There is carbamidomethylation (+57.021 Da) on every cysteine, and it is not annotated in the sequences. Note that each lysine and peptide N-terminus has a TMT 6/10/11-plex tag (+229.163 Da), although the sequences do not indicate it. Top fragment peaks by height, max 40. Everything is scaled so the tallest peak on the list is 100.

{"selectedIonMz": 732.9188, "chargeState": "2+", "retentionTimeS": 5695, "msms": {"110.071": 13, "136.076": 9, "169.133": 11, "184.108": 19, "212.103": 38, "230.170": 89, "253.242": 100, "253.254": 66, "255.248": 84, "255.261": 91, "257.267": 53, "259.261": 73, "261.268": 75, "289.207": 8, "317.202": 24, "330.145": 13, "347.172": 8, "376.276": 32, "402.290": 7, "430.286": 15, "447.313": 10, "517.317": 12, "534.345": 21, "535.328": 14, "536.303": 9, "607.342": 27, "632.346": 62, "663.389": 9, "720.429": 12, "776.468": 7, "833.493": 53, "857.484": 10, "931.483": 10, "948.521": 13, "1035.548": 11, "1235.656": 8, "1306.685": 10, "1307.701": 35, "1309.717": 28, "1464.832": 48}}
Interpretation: SLSN[+0.9840]GLESAK, secure
Modifications: deamidation on N4 | Formula: C57[13C]8H111N13[15N]2O22 | Calculated mass: 1463.8237 Da | Backbone bonds with an ion: 9 of 9 | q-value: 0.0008 | Protein match: Very long-chain specific acyl-CoA dehydrogenase, mitochondrial (MGAL_10B037094, A0A8B6BWA9) | Measured neutral mass: 1463.823 Da
Identified fragments:
mz,ion
230.170,tag ion
289.207,a1+
317.202,b1+
376.276,y1+
402.290,a2+
430.286,b2+
447.313,y2+
517.317,b3+
534.345,y3+
632.346,b4+
663.389,y4+
776.468,y5+
833.493,y6+
948.521,y7+
1035.548,y8+
1464.832,precursor+

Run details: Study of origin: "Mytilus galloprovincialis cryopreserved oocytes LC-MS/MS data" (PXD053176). The analysed material came from Mytilus galloprovincialis. Sample conditions: material: oocytes; multiplexed conditions: seawater control, DMSO 1.5 M, ethylene glycol 1.5 M, each cryoprotectant with flash freezing or monitored slow freezing; fraction: 3. The protease here was trypsin. Instrument | LTQ Orbitrap Elite.